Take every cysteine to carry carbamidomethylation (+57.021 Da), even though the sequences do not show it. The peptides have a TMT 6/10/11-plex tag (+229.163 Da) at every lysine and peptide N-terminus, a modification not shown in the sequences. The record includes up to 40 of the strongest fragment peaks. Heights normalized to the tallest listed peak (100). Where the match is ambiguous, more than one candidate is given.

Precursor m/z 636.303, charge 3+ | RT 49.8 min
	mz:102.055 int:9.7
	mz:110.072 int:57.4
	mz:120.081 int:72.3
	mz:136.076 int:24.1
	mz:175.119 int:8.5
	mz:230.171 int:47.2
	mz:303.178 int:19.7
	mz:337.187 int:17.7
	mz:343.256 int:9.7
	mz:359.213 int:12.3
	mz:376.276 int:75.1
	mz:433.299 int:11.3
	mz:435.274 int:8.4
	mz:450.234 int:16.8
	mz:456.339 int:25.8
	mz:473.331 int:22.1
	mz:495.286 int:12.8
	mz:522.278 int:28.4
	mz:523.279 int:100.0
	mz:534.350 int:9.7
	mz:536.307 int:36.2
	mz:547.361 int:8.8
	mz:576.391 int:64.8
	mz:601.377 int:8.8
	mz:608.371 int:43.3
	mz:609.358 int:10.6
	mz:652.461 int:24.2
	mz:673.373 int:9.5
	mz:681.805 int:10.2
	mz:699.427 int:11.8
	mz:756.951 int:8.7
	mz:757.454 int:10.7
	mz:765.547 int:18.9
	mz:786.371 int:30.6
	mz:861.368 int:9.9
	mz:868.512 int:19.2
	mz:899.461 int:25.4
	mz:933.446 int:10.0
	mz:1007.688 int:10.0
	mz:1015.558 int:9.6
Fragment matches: Imm-E = 102.06, Imm-F = 120.08, Imm-Y = 136.08, y1 = 175.12, tag ion = 230.17, y2 = 303.18, b4 = 786.37, y7 = 861.37, b5 = 933.45
ID: YMFDFLDEQADQR (prob. 0.90)
Elemental formula: C82[13C]4H124N19[15N]O27S
Intensity explained: 24%
Bonds covered: 5 of 12
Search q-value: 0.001
Observed mass: 1905.887 Da

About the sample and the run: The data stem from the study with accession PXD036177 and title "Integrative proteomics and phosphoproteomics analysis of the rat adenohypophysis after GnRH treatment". This sample is of Rattus norvegicus origin. Cleavage enzyme: trypsin. Data were collected with HCD fragmentation on Q Exactive HF.